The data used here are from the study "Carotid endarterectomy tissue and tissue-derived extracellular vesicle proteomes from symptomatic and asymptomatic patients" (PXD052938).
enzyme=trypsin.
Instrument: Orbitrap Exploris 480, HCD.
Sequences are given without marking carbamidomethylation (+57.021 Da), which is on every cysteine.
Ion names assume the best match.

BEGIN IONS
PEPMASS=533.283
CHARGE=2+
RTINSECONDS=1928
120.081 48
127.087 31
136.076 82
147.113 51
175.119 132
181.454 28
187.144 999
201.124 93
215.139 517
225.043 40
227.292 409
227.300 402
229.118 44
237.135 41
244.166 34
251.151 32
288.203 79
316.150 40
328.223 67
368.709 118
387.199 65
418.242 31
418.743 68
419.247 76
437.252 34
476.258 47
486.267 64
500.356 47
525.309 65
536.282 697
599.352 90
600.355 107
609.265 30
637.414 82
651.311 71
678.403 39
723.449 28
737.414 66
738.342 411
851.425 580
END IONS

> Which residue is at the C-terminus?
Arginine, i.e. R.

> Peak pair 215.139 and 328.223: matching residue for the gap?
The separation is 113.084, consistent with leucine or isoleucine (L/I) at residue mass 113.084.

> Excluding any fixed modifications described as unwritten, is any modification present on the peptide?
The answer is no.

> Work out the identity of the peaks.
y1 +R (175.119); y4 +PTY (536.282); y5 +D (651.311); y6 +S (738.342); y7 +L (851.425); b2 +TL (215.139); b3 +L (328.223); a2 (187.144); int(LS) (201.124); int(LSD) (316.150); imm. Y (136.076)

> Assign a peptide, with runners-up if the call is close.
TLLSDPTYR
Estimated probability: 99%
Other candidates: none

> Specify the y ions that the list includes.
y1, y4, y5, y6 and y7.